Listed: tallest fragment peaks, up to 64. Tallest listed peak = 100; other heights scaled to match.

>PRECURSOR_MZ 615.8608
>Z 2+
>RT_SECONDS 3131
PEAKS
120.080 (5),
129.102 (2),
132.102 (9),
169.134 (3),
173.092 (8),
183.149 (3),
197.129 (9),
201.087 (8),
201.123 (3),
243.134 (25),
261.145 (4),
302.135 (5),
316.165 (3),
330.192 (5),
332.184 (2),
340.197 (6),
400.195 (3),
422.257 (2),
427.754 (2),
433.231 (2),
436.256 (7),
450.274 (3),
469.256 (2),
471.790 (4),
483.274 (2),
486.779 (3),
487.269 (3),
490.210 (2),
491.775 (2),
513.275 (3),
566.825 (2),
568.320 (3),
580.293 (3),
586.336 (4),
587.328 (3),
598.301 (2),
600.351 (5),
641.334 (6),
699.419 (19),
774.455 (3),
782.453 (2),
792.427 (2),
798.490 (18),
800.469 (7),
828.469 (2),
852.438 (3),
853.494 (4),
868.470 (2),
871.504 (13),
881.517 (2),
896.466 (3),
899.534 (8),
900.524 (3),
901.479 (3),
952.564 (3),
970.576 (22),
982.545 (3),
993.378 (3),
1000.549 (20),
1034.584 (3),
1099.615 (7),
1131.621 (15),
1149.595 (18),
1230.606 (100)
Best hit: VPNKFLVTAEI, very strong
Modifications: none | Elemental formula: C58H95N13O16 | Theoretical neutral mass: 1229.7020 Da | Intensity explained: 37% | Species: Homo sapiens | Residues the ladder does not order: V1-P2, N3-F5
Explained peaks: 120.080 -> F immonium, 132.102 -> y(1), 169.134 -> a(2), 197.129 -> b(2), 243.134 -> y(2)-H2O, 261.145 -> y(2), 302.135 -> internal-TAE, 332.184 -> y(3), 340.197 -> internal-PNK, 433.231 -> y(4), 450.274 -> b(8)(2+), 487.269 -> internal-PNKF, 568.320 -> b(5)-H2O, 586.336 -> b(5), 600.351 -> internal-PNKFL, 699.419 -> b(6), 798.490 -> b(7), 881.517 -> b(8)-H2O, 899.534 -> b(8), 952.564 -> b(9)-H2O, 970.576 -> b(9), 1034.584 -> y(9), 1099.615 -> b(10)

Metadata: Taxon: Homo sapiens. The spectra come from peptides that were not subjected to protease digestion. Instrument = Q Exactive.